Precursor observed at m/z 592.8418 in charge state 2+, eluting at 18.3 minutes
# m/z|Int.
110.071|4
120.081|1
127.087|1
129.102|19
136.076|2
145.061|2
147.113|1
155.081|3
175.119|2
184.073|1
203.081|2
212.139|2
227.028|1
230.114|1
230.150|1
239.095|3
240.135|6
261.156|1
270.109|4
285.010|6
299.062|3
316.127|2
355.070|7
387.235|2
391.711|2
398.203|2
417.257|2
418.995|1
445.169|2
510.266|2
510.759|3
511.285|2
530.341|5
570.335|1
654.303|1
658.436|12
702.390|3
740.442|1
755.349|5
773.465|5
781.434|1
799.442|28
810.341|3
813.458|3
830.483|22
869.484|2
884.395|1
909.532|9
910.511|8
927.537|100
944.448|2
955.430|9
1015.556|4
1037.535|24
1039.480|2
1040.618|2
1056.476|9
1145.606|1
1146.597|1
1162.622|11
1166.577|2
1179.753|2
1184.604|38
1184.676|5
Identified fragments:
m/z 147.113: y1+ +K
m/z 261.156: y2+ +N
m/z 417.257: y3+ +R
m/z 530.341: y4+ +I
m/z 658.436: y5+ +K
m/z 773.465: y6+ +D
m/z 387.235: y6++
m/z 830.483: y7+ +G
m/z 927.537: y8+ +P
m/z 1040.618: y9+ +L
m/z 145.061: b2+ +GS
m/z 129.102: y1-H2O+
m/z 813.458: y7-NH3+
m/z 909.532: y8-H2O+
m/z 910.511: y8-NH3+
m/z 240.135: b3-H2O+
m/z 230.150: a3+
m/z 1184.676: prec+
m/z 127.087: int(PG-CO)
m/z 155.081: int(PG)
m/z 270.109: int(PGD)
m/z 398.203: int(PGDK)
m/z 511.285: int(PGDKI)
Shortlist:
1) GSLPGDKIRNK, probability 99%
Modified residues: none; Calculated monoisotopic mass: 1183.6673 Da; Species: Homo sapiens; Observed mass: 1183.669 Da

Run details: Biological source: Homo sapiens. Note that the peptides were measured with no protease digestion. What were the spectra measured on? orbitrap.